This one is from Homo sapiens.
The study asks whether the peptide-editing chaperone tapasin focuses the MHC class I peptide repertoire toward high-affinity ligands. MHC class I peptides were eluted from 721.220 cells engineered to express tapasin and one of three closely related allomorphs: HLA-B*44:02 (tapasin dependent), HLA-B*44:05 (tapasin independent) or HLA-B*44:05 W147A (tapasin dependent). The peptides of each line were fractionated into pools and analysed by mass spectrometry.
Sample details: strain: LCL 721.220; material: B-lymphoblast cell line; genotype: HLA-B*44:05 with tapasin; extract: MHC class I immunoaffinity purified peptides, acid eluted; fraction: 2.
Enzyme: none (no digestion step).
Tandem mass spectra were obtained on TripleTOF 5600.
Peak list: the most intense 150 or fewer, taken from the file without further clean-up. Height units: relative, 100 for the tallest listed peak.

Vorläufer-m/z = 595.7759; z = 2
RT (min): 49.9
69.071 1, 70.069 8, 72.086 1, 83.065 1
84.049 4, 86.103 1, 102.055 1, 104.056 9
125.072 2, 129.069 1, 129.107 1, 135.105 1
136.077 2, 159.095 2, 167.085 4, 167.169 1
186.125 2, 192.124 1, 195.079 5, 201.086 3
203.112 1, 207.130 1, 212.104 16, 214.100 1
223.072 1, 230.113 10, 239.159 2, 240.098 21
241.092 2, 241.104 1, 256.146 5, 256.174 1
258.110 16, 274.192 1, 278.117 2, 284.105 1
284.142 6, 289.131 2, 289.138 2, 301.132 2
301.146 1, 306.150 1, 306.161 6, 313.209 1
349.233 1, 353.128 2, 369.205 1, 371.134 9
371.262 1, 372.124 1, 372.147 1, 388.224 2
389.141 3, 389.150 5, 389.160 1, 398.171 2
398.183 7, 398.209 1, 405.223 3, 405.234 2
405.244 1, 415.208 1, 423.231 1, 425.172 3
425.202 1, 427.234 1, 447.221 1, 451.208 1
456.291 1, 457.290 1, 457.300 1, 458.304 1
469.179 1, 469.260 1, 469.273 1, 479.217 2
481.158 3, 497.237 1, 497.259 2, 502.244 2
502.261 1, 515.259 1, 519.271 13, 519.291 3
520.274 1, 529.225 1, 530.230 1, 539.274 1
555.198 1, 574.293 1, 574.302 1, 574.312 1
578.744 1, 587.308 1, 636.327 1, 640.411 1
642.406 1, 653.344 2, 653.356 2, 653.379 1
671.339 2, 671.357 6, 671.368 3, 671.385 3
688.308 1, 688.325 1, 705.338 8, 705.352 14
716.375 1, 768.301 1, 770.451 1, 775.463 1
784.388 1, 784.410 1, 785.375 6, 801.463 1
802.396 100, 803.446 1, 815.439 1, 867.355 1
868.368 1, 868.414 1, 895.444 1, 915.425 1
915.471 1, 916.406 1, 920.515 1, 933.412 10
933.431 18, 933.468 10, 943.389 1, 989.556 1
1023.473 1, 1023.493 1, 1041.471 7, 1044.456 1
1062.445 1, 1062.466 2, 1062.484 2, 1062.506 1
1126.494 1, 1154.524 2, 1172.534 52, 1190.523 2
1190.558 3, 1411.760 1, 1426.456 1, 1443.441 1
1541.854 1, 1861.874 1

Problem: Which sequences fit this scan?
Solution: QEMPWNVRM
Conf.: very strong, 99%

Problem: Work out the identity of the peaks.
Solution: 306.161 y2, 405.223 y3, 519.271 y4, 705.352 y5, 802.396 y6, 933.431 y7, 1062.484 y8, 258.110 b2, 389.150 b3, 289.131 y2-NH3, 502.244 y4-NH3, 688.325 y5-NH3, 785.375 y6-NH3, 916.406 y7-NH3, 1044.456 y8-H2O, 240.098 b2-H2O, 371.134 b3-H2O, 372.124 b3-NH3, 469.179 b4-NH3, 768.301 b6-H2O, 1023.493 b8-H2O, 230.113 a2, 256.146 int(PW-CO), 284.142 int(PW), 301.132 int(WN), 398.183 int(PWN), 529.225 int(MPWN), 653.356 int(PWNVR), 102.055 imm E, 241.104 b2-H2O iso1, 520.274 y4 iso1